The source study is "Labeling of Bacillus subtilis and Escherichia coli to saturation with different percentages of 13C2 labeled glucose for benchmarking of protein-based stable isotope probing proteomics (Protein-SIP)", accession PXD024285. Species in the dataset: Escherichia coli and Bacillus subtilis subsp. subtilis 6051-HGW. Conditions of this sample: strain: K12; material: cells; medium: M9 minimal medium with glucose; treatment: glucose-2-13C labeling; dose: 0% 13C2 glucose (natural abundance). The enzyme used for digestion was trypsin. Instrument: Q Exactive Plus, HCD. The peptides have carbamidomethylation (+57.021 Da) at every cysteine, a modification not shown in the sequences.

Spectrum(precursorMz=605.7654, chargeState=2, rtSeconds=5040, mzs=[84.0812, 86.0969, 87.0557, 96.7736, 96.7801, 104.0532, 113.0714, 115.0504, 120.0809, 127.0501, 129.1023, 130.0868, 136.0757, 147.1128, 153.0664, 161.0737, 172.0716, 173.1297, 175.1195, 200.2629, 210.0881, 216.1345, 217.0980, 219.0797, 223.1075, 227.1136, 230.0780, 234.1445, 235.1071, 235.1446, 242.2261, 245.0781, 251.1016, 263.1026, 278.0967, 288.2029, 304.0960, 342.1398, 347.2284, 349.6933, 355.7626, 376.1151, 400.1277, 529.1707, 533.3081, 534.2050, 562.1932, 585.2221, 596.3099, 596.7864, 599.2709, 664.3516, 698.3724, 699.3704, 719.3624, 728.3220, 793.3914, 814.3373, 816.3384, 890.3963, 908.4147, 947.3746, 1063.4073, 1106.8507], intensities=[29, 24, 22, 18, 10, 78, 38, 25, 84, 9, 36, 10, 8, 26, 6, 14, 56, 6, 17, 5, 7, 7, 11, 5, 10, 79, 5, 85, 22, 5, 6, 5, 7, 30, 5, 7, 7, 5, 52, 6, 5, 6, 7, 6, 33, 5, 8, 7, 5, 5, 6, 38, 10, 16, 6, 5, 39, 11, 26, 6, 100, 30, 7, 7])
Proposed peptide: GGGMDEMWLSK, 99%
Intensity explained: 55%
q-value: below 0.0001
Protein's organism: Escherichia coli
Residues the ladder does not order: none
Peak labels: Imm-K-NH3 84.0812 | Imm-L/I 86.0969 | a2 87.0557 | Imm-M 104.0532 | b2 115.0504 | y1-H2O 129.1023 | y1-NH3 130.0868 | y1 147.1128 | b3 172.0716 | y2-H2O 216.1345 | y2 234.1445 | internal-DE 245.0781 | internal-GMD 304.0960 | y3 347.2284 | internal-MDE 376.1151 | b5-H2O 400.1277 | b6-H2O 529.1707 | y4 533.3081 | internal-DEMW 562.1932 | y5 664.3516 | y6 793.3914 | y7 908.4147